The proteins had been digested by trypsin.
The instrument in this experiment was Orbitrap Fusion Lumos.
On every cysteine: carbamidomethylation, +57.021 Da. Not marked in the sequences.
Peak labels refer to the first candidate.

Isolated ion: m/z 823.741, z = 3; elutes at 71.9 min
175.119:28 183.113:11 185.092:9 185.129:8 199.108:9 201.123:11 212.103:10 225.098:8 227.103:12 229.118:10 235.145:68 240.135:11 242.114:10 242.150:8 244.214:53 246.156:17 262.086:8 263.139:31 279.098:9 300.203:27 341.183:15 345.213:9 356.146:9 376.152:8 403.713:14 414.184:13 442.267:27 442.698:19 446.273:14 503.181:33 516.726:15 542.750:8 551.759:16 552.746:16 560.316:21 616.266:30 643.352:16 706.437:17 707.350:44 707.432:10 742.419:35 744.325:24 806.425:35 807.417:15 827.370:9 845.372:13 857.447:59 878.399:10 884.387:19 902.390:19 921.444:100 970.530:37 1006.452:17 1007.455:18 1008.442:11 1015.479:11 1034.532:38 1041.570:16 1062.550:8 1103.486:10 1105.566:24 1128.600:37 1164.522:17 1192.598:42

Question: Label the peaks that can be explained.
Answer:
175.119  y1 +R
246.156  y2 +A
446.273  y4 +SI
560.316  y5 +N
707.350  y6 +M[Oxidation]
806.425  y7 +V
403.713  y7++
921.444  y8 +D
1034.532  y9 +I
1105.566  y10 +A
1192.598  y11 +S
263.139  b2 +VY
878.399  b7
1006.452  b8 +Q
1164.522  b10 +TG
643.352  y6-CH4SO
742.419  y7-CH4SO
857.447  y8-CH4SO
970.530  y9-CH4SO
1041.570  y10-CH4SO
1128.600  y11-CH4SO
235.145  a2
356.146  PEE internal
503.181  PEEM[Oxidation] internal
616.266  PEEM[Oxidation]I internal
744.325  PEEM[Oxidation]IQ internal
1007.455  b8 M+1

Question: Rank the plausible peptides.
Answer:
1) VYPEEM[Oxidation]IQTGISAIDVM[Oxidation]NSIAR, probability 0.99

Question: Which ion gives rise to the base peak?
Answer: The peak at m/z 921.444 is assigned to y8, which represents the last 8 residues (DVMNSIAR), charge 1+.

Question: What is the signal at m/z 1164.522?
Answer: What appears at m/z 1164.522 is b10, namely the first 10 residues (VYPEEMIQTG), charge 1+.

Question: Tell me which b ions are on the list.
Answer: b2, b7, b8 and b10.

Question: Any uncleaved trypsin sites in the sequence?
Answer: No missed cleavages.